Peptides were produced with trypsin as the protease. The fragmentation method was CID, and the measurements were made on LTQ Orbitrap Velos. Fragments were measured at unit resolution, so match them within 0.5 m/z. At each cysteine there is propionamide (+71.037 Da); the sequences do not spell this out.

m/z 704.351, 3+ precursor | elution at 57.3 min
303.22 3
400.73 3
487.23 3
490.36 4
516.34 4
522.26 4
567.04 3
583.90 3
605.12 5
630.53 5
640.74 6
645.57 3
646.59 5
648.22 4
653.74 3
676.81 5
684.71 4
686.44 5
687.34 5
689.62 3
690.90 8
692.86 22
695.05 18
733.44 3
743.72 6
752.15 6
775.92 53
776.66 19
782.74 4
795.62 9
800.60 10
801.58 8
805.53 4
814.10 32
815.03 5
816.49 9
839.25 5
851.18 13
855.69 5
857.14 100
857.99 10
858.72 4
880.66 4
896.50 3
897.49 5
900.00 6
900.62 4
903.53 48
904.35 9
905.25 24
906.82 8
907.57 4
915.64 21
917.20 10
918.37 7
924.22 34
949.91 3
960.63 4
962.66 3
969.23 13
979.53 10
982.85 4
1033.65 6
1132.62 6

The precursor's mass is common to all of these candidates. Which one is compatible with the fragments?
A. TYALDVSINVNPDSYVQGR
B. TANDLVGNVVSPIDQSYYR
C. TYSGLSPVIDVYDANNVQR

C
The counts of b and y ions that match are 1 for A, 1 for B and 16 for C.

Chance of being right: 99%
What each peak is: {"303.22": "y2", "516.34": "y4", "522.26": "b5", "752.15": "y13 2+", "795.62": "y14 2+", "805.53": "b8", "816.49": "y7", "880.66": "y16 2+", "905.25": "b17 2+", "924.22": "y17 2+", "969.23": "b18 2+", "979.53": "y8", "1033.65": "b10", "1132.62": "b11"}